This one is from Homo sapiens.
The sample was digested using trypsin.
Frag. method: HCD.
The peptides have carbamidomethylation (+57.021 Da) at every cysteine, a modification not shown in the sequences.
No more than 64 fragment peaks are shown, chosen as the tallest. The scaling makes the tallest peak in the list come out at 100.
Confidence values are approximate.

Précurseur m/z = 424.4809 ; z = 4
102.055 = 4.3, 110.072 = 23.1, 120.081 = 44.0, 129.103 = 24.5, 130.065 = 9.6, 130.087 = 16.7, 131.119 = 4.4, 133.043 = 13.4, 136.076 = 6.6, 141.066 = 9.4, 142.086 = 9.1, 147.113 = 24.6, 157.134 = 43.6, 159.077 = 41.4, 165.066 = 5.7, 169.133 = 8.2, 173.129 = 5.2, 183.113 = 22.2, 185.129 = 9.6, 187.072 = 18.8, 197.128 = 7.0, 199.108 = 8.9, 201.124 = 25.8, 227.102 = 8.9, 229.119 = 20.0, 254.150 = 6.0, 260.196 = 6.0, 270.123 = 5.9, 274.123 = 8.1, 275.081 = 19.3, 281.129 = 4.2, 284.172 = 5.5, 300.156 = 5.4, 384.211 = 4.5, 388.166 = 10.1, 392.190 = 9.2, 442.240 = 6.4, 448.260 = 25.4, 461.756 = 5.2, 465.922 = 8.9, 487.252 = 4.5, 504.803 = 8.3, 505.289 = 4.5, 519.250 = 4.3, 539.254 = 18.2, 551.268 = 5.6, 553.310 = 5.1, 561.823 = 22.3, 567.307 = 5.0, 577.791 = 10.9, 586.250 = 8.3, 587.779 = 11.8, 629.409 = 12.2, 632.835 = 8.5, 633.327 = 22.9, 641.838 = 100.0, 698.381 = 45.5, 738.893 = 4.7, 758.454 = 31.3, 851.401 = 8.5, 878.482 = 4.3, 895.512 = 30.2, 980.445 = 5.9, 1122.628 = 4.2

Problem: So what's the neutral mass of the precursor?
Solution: Neutral mass = 4 × (m/z − 1.00728) = 1693.894 Da.

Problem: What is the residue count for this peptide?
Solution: It has 14 residues.

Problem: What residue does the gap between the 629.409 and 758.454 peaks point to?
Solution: Peak-to-peak difference 129.045; matches glutamate (E), residue mass 129.043.

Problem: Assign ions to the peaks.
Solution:
  102.06 immonium E
  110.07 immonium H
  129.10 y1-H2O
  130.09 y1-NH3
  133.04 immonium C(cam)
  147.11 y1
  157.13 internal AL-CO
  159.08 internal DA-CO
  185.13 internal AL
  187.07 internal DA
  201.12 a2
  229.12 b2
  274.12 internal LC
  275.08 internal CN
  300.16 b3
  388.17 internal LCN
  448.26 y7 2+
  465.92 y11 3+
  504.80 y8 2+
  553.31 y9-NH3 2+
  561.82 y9 2+
  629.41 y5
  632.84 y10-H2O 2+
  633.33 y10-NH3 2+
  641.84 y10 2+
  698.38 y11 2+
  758.45 y6
  878.48 y7-NH3
  895.51 y7

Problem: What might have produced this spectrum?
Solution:
- LDALCNIHENIRVK (very strong, 99%)

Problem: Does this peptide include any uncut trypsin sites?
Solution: 1 altogether: after R12.